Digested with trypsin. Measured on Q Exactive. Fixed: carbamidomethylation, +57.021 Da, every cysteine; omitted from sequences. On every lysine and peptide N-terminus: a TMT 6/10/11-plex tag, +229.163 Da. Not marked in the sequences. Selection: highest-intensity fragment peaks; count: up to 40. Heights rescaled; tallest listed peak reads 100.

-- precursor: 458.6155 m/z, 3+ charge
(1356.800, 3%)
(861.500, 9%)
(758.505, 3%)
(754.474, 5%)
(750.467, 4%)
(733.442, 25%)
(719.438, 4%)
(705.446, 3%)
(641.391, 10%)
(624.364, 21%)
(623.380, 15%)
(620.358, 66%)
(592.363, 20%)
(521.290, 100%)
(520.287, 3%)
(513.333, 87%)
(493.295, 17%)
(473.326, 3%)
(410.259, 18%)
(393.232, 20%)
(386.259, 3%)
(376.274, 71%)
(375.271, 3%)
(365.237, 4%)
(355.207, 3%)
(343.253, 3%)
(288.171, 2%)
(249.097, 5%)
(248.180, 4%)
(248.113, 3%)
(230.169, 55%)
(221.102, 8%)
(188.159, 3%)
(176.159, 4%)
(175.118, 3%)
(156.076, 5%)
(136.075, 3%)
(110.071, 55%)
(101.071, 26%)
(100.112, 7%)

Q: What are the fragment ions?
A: y1 +K at 376.274, y2 +H at 513.333, y3 +Q at 641.391, y4 +L at 754.474, b1 +Y at 393.232, b2 +Q at 521.290, b3 +V at 620.358, b4 +L at 733.442, b5 +Q at 861.500, y3-H2O at 623.380, y3-NH3 at 624.364, a1 at 365.237, a2 at 493.295, a3 at 592.363, a4 at 705.446, Q immonium at 101.071, H immonium at 110.071, Y immonium at 136.075, tag ion at 230.169

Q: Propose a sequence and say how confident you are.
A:
1. YQVLQHK, probability 99%

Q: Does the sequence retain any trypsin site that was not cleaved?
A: The peptide contains none.

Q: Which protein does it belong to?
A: Uncharacterized protein (NEMVEDRAFT_v1g216231, A7SRB9), residues 202 to 208; the same sequence is also encoded elsewhere (other genes: 1).

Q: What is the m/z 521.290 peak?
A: That peak, m/z 521.290, is b2: the first 2 residues (YQ), charge 1+.

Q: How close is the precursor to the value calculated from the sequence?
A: Using the theoretical m/z of 458.6150, one obtains an error of +1.0 ppm.